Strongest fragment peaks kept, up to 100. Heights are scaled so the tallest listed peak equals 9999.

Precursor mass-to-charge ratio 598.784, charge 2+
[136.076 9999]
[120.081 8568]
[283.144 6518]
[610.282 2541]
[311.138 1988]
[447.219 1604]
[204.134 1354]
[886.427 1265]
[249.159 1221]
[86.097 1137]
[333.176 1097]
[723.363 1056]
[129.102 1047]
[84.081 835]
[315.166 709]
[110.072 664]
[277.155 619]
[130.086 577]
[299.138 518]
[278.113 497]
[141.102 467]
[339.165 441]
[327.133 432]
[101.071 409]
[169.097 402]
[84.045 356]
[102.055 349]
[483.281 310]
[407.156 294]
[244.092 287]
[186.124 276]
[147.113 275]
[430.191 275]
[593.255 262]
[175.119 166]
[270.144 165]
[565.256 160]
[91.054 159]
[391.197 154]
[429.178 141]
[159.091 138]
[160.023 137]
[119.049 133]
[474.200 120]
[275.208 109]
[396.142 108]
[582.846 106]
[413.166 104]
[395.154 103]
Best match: FYYIYNE[+57.0215]K - 65% or FYYIYNEK[+57.0215] - 10%
Too few site-determining ions to place the modification firmly.
Precursor neutral mass: 1195.553 Da
Assigned peaks for the leading candidate:
147.113,y1
333.176,y2
447.219,y3
610.282,y4
723.363,y5
886.427,y6
311.138,b2
474.200,b3
129.102,y1-H2O
130.086,y1-NH3
315.166,y2-H2O
430.191,y3-NH3
593.255,y4-NH3
283.144,a2
249.159,internal YI-CO
277.155,internal YI
278.113,internal YN
299.138,internal YY-CO
327.133,internal YY
391.197,internal IYN
84.081,K-NH3 immonium
86.097,L/I immonium
120.081,F immonium
136.076,Y immonium

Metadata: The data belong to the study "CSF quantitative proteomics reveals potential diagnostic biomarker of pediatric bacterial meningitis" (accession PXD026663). In terms of species, the sample is from Homo sapiens. Recorded for this sample: material: cerebrospinal fluid. The sample was digested using trypsin. The spectra were recorded on Q Exactive. These are deconvoluted peaks, so an ion of higher charge, the precursor included, can appear at its 1+ m/z.